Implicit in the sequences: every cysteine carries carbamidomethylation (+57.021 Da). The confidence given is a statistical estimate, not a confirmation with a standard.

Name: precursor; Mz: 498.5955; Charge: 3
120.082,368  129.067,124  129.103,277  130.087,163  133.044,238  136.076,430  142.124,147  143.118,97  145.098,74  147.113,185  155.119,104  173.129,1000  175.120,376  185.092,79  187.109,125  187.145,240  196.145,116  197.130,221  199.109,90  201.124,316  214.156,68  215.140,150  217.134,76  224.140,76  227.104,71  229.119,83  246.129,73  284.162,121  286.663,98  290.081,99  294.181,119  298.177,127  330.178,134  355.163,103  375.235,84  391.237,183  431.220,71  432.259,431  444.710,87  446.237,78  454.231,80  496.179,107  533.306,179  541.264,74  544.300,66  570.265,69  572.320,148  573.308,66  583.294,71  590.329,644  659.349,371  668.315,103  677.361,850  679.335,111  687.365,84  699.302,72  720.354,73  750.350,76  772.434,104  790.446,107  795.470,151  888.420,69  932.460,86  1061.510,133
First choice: ITTVECLSGTGSLR
Posterior probability: 99%
PTMs: only the fixed ones | Chemical formula: C61H108N18O23S | Precursor error: +6.1 ppm | Explained intensity: 58% | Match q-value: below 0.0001 | Stretches of unproven order: I1-T2, T3-E5, S12-L13
Peak annotations:
120.082,368[?]  129.067,124[?]  129.103,277[?]  130.087,163[?]  133.044,238[immonium C(cam)]  136.076,430[?]  142.124,147[?]  143.118,97[?]  145.098,74[?]  147.113,185[?]  155.119,104[?]  173.129,1000[internal TV-CO]  175.120,376[y1]  185.092,79[?]  187.109,125[?]  187.145,240[a2]  196.145,116[?]  197.130,221[b2-H2O]  199.109,90[?]  201.124,316[internal TV]  214.156,68[?]  215.140,150[b2]  217.134,76[?]  224.140,76[?]  227.104,71[?]  229.119,83[internal VE]  246.129,73[?]  284.162,121[?]  286.663,98[y6-H2O^2]  290.081,99[internal EC]  294.181,119[?]  298.177,127[b3-H2O]  330.178,134[y7-H2O^2]  355.163,103[?]  375.235,84[y3]  391.237,183[?]  431.220,71[?]  432.259,431[y4]  444.710,87[?]  446.237,78[?]  454.231,80[?]  496.179,107[?]  533.306,179[y5]  541.264,74[?]  544.300,66[b5]  570.265,69[?]  572.320,148[y6-H2O]  573.308,66[y6-NH3]  583.294,71[?]  590.329,644[y6]  659.349,371[y7-H2O]  668.315,103[?]  677.361,850[y7]  679.335,111[?]  687.365,84[?]  699.302,72[?]  720.354,73[?]  750.350,76[?]  772.434,104[y8-H2O]  790.446,107[y8]  795.470,151[?]  888.420,69[?]  932.460,86[y9-H2O]  1061.510,133[y10-H2O]

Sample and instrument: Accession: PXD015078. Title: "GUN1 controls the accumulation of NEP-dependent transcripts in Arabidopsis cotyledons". Species sampled: Arabidopsis thaliana. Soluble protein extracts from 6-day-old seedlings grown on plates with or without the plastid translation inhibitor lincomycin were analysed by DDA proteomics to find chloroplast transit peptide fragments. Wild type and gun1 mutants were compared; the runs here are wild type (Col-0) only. Sample conditions: strain: Col-0; genotype: wild type; material: seedlings (cotyledons); treatment: lincomycin; time: 6 days after sowing; extract: soluble protein fraction. Cleavage enzyme: trypsin. The peptides were measured on Q Exactive.